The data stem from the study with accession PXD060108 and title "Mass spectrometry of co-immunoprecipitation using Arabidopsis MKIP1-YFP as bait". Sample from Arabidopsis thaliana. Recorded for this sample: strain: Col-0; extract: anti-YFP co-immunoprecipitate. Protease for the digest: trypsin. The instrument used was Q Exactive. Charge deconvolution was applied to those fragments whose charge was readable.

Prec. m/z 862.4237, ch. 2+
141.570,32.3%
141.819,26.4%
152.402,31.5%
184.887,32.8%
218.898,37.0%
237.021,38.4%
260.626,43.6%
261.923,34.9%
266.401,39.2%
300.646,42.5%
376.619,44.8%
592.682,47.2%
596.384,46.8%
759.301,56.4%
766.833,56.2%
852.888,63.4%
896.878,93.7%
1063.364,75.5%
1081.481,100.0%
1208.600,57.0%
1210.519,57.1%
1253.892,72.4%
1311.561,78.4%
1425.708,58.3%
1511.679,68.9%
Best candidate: VISLTEGEEGYEEIR (prob. 0.90)
Modifications: none
Elemental formula: C74H118N18O29
Monoisotopic mass: 1722.8312 Da
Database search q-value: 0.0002
Assignments:
141.570,32.3% = n/a
141.819,26.4% = n/a
152.402,31.5% = n/a
184.887,32.8% = n/a
218.898,37.0% = n/a
237.021,38.4% = n/a
260.626,43.6% = n/a
261.923,34.9% = n/a
266.401,39.2% = n/a
300.646,42.5% = n/a
376.619,44.8% = n/a
592.682,47.2% = n/a
596.384,46.8% = n/a
759.301,56.4% = n/a
766.833,56.2% = n/a
852.888,63.4% = n/a
896.878,93.7% = n/a
1063.364,75.5% = n/a
1081.481,100.0% = y9
1208.600,57.0% = n/a
1210.519,57.1% = y10
1253.892,72.4% = n/a
1311.561,78.4% = y11
1425.708,58.3% = n/a
1511.679,68.9% = y13